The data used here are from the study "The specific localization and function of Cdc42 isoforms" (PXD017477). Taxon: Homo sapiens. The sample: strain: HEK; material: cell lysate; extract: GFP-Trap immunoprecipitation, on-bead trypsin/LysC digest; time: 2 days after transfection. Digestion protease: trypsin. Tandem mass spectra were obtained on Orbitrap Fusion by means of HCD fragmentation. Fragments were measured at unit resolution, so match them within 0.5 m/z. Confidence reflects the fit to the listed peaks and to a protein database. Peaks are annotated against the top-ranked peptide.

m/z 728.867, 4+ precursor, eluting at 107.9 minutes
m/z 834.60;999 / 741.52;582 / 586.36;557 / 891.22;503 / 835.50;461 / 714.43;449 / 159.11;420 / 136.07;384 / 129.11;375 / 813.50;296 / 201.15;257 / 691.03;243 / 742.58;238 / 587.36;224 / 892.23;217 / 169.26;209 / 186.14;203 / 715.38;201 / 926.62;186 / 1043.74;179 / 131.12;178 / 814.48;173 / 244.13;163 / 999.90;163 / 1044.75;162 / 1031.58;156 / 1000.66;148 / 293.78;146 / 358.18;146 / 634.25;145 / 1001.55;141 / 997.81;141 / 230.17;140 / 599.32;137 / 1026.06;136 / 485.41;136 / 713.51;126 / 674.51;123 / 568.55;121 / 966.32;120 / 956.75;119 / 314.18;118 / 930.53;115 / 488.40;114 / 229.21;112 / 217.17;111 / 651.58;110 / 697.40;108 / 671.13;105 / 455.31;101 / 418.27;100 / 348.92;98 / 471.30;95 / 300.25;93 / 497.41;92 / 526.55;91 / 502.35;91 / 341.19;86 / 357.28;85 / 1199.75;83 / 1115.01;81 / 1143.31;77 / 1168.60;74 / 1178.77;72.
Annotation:
159.11 → immonium W
230.17 → b2
314.18 → y2-NH3
341.19 → b3-NH3
358.18 → b3
471.30 → b4
568.55 → y10^2
599.32 → b5
691.03 → y12^2
697.40 → b6-NH3
714.43 → b6
715.38 → b6 M+1
741.52 → y13^2
834.60 → y14^2
891.22 → y15^2
956.75 → y16^2
999.90 → y17^2
1043.74 → y18^2
Suggested sequence: TQQLQDISSMLWTNMAISSVAEFRR (99%)
Calculated monoisotopic mass: 2911.4320 Da; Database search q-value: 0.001; Source protein: Midasin (MDN1, Q9NU22); Residues: 3105-3129; Species: Homo sapiens; Order taken from the database: T1-Q2, N14-M15, A16-R25